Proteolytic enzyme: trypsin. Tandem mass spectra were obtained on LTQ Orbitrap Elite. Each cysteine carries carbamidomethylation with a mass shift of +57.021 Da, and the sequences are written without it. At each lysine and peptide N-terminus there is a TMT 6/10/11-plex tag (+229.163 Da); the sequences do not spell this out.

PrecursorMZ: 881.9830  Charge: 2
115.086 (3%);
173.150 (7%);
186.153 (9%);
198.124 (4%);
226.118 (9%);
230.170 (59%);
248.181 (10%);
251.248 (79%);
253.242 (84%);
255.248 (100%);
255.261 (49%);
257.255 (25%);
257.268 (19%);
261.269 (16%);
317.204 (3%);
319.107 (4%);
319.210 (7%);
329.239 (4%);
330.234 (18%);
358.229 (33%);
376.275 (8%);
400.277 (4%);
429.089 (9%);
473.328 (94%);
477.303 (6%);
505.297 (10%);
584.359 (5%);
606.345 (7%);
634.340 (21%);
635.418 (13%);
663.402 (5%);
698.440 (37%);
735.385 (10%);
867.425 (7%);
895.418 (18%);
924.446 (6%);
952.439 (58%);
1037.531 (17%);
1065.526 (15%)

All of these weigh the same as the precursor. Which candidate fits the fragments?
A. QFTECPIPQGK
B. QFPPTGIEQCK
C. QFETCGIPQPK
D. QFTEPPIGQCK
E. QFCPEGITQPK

Candidate C, QFETCGIPQPK. For the b and y ions, the match counts are 6 for A, 3 for B, 10 for C, 5 for D and 4 for E.

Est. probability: 99%
Identified fragments: 376.275 is y1, 473.328 is y2, 698.440 is y4, 358.229 is b1, 505.297 is b2, 634.340 is b3, 735.385 is b4, 895.418 is b5, 952.439 is b6, 1065.526 is b7, 584.359 is y3-17, 330.234 is a1, 477.303 is a2, 606.345 is a3, 867.425 is a5, 924.446 is a6, 1037.531 is a7, 319.107 is internal TCG, 230.170 is whole tag